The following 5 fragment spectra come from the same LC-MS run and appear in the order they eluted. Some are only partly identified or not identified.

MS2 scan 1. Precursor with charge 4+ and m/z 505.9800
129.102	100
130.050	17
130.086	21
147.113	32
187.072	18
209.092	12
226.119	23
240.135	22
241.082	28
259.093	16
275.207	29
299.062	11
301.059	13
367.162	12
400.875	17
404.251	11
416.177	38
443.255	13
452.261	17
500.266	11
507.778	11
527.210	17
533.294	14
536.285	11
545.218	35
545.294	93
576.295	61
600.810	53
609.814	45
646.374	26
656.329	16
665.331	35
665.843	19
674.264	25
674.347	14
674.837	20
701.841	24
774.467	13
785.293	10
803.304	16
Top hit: DKGDEEEEGEEKLEEKQ 90%
Fragment matches: y1-NH3 = 130.050 | b2-H2O = 226.119 | b4 = 416.177 | b5-H2O = 527.210 | b5 = 545.218 | b6 = 674.264 | b7-H2O = 785.293 | b7 = 803.304

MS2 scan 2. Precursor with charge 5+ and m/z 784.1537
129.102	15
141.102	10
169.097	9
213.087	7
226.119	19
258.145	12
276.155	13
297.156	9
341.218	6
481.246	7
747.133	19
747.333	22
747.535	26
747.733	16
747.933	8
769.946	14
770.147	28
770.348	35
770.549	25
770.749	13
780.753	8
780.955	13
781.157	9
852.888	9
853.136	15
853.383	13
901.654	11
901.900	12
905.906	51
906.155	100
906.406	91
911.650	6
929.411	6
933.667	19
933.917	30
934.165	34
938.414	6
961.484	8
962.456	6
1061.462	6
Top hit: APQPDVKEEEEEKEEEKDKGDEEEEGEEKLEEK 60%
Fragment matches: y1-H2O = 129.102 | a2 = 141.102 | b2 = 169.097 | y2-H2O = 258.145 | y2 = 276.155 | b3 = 297.156 | y8++ = 481.246 | y32^5 = 769.946 | y32^5 iso1 = 770.147 | y32^5 iso2 = 770.348 | y32^5 iso3 = 770.549 | precursor-NH3^5 = 780.753 | precursor-NH3^5 iso1 = 780.955 | precursor-NH3^5 iso2 = 781.157 | y8 = 961.484

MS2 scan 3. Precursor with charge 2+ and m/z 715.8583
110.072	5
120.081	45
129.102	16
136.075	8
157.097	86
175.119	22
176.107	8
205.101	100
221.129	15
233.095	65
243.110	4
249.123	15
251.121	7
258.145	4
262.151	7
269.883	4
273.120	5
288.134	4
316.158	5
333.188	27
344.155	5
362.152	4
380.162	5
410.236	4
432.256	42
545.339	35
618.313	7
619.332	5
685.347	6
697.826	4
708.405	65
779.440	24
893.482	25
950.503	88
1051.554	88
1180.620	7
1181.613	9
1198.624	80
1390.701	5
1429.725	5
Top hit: TMFTGNAYIVASR 99%
Fragment matches: Imm-F = 120.081 | Imm-Y = 136.075 | y1 = 175.119 | a2 = 205.101 | int. FT-CO = 221.129 | b2 = 233.095 | int. GNA = 243.110 | int. FT = 249.123 | int. VAS = 258.145 | y2 = 262.151 | int. TGN = 273.120 | y3-NH3 = 316.158 | y3 = 333.188 | int. TGNA = 344.155 | b3-H2O = 362.152 | b3 = 380.162 | y4 = 432.256 | y5 = 545.339 | y6 = 708.405 | y7 = 779.440 | y8 = 893.482 | y9 = 950.503 | y10 = 1051.554 | y11-H2O = 1180.620 | y11-H2O iso1 = 1181.613 | y11 = 1198.624

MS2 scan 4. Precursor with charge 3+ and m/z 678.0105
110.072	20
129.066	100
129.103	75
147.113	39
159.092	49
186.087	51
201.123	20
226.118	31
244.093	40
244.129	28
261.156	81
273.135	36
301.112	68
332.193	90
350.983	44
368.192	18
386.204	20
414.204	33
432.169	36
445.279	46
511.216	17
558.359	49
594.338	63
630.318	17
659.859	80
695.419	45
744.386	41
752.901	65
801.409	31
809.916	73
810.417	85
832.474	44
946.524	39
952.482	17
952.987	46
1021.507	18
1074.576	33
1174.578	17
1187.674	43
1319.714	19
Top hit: GAGDLNWMLQNHHLLANK 99%
Fragment matches: Imm-H = 110.072 | b2 = 129.066 | y1-H2O = 129.103 | y1 = 147.113 | Imm-W = 159.092 | b3 = 186.087 | int. AGD = 244.093 | y2-NH3 = 244.129 | y2 = 261.156 | b4 = 301.112 | y3 = 332.193 | a5 = 386.204 | b5 = 414.204 | int. NWM = 432.169 | y4 = 445.279 | b6-NH3 = 511.216 | y5 = 558.359 | y10++ = 594.338 | y11++ = 659.859 | y6 = 695.419 | y12-NH3++ = 744.386 | y12++ = 752.901 | y13-NH3++ = 801.409 | y13++ = 809.916 | y13++ iso1 = 810.417 | y7 = 832.474 | y8 = 946.524 | y16++ = 952.482 | y9 = 1074.576 | y10 = 1187.674

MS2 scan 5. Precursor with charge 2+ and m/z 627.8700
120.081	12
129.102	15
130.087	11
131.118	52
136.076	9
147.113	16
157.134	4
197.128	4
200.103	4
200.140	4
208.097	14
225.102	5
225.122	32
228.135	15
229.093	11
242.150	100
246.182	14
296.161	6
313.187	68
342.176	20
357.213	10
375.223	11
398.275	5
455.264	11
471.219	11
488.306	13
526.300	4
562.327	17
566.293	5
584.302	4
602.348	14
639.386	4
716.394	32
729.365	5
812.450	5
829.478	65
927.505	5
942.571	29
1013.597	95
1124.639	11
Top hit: LQAILNNLEVK 90%
Fragment matches: y1-H2O = 129.102 | y1-NH3 = 130.087 | y1 = 147.113 | int. QA = 200.103 | int. LN-CO = 200.140 | b2-NH3 = 225.122 | int. LN = 228.135 | int. NN = 229.093 | b2 = 242.150 | y2 = 246.182 | b3-NH3 = 296.161 | b3 = 313.187 | int. LNN = 342.176 | y3-H2O = 357.213 | y3 = 375.223 | int. ILNN = 455.264 | int. NNLE = 471.219 | y4 = 488.306 | y10-H2O++ = 562.327 | y5 = 602.348 | y6 = 716.394 | y7-NH3 = 812.450 | y7 = 829.478 | y8 = 942.571 | y9 = 1013.597 | y10-NH3 = 1124.639

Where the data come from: Organism of origin: Homo sapiens. Fragmentation | HCD.